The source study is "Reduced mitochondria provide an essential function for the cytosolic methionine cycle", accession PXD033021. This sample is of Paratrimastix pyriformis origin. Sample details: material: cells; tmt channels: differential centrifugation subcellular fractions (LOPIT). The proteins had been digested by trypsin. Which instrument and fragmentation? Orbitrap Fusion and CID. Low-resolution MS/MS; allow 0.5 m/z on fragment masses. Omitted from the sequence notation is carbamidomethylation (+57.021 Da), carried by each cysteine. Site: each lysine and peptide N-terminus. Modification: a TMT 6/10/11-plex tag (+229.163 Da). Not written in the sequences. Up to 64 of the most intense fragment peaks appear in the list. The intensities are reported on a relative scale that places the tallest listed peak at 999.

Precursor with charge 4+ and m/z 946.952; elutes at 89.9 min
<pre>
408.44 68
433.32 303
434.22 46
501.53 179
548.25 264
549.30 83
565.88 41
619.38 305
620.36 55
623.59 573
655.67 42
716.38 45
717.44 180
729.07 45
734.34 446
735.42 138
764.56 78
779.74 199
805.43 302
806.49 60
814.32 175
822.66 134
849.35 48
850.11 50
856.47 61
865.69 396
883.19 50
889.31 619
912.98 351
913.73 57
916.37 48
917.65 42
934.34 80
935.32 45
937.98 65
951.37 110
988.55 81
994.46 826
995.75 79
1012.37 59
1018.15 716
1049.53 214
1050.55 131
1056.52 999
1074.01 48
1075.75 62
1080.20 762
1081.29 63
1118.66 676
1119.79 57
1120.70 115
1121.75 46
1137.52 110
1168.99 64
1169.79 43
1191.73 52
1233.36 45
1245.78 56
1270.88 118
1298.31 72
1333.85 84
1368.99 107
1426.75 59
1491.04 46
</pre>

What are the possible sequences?
#1 LKDADEDPNAVAHEADADEEAADEADADGK [very high]

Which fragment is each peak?
433.32 y2, 548.25 y3, 619.38 y4, 734.34 y5, 805.43 y6, 934.34 y7, 1049.53 y8, 1191.73 y10, 1080.20 y19++, 1270.88 y23++, 408.44 b3++, 501.53 b5++, 565.88 b6++, 1245.78 b7, 623.59 b7++, 729.07 b9++, 764.56 b10++, 1018.15 b15++, 1075.75 b16++, 779.74 b18+++, 1233.36 b19++, 822.66 b19+++, 865.69 b20+++, 889.31 b21+++, 1368.99 b22++, 912.98 b22+++, 951.37 b23+++, 994.46 b24+++, 1056.52 b26+++, 1137.52 b29+++, 716.38 y5-H2O, 717.44 b16+++ or y5-NH3, 1120.70 y9 or y20-H2O++, 434.22 y2 isotope, 549.30 y3 isotope, 620.36 y4 isotope, 735.42 y5 isotope, 806.49 y6 isotope, 935.32 y7 isotope, 1050.55 y8 isotope

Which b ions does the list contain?
b3, b5, b6, b7, b9, b10, b15, b16, b18, b19, b20, b21, b22, b23, b24, b26 and b29.

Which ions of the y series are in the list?
y2, y3, y4, y5, y6, y7, y8, y10, y19 and y23.

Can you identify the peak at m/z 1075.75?
m/z 1075.75 corresponds to b16++, i.e. the first 16 residues (LKDADEDPNAVAHEAD), charge 2+.

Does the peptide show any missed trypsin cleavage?
Count: 1. Location: after K2.